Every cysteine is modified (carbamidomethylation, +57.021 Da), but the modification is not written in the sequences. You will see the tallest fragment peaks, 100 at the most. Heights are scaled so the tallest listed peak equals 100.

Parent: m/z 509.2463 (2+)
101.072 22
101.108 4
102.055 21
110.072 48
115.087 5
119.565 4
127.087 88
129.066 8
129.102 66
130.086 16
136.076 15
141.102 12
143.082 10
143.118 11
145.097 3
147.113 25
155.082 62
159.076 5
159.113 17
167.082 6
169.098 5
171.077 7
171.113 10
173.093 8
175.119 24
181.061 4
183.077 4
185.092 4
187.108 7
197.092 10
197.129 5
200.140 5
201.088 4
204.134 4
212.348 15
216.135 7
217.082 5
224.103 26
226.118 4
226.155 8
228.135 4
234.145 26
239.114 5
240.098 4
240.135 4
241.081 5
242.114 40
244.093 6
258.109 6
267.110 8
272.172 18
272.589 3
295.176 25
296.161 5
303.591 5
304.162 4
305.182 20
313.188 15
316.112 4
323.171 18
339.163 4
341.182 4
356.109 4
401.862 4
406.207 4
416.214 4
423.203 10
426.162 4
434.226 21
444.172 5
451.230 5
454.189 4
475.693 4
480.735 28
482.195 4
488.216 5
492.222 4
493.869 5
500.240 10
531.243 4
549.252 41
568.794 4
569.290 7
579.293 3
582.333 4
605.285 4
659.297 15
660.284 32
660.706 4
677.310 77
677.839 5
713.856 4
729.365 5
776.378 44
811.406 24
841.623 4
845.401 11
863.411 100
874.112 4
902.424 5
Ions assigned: 863.411 y8+, 127.087 a2+, 677.310 y6+, 129.102 y1-H2O+, 155.082 b2+, 776.378 y7+, 549.252 y5+, 242.114 b3+, 660.284 y6-NH3+, 480.735 y9++, 234.145 y2+, 224.103 b3-H2O+, 147.113 y1+, 101.072 immonium Q, 102.055 immonium E, 434.226 y4+, 305.182 y3+, 323.171 b4-H2O+, 159.113 internal-SV-CO, 130.086 y1-NH3+, 659.297 y6-H2O+, 313.188 a4+, 845.401 y8-H2O+, 423.203 y8-H2O++, 500.240 precursor-H2O++, 173.093 internal-EA-CO, 187.108 internal-SV, 216.135 y2-H2O+, 167.082 internal-PS-H2O, 244.093 internal-QD, 200.140 internal-VQ-CO, 444.172 internal-QDEA, 169.098 internal-SV-H2O, 159.076 internal-AS, 451.230 b5-H2O+, 185.092 internal-PS, 341.182 b4+, 101.108 immonium K, 228.135 internal-VQ, 201.088 internal-EA, 416.214 y4-H2O+, 339.163 y6++, 183.077 internal-EA-H2O, 531.243 y5-H2O+, 316.112 internal-DEA
Matches:
1. GPSVQDEASK, probability 99%
Modified residues: none; Elemental formula: C41H68N12O18; Monoisotopic mass: 1016.4775 Da; Precursor mass error: +0.6 ppm; Bonds covered: 9 of 9; Source protein: Cis-aconitate decarboxylase (Acod1, P54987); Organism: Mus musculus; Residues the ladder does not order: none

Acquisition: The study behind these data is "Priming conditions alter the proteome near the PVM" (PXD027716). Sample: Mus musculus. Sample details: strain: T. gondii ME49 expressing GFP and luciferase; material: bone marrow-derived dendritic cells; treatment: Toxoplasma gondii infection; time: 2 h post-infection. The protease used was trypsin. Fragment spectra were generated by HCD and measured on Q Exactive HF.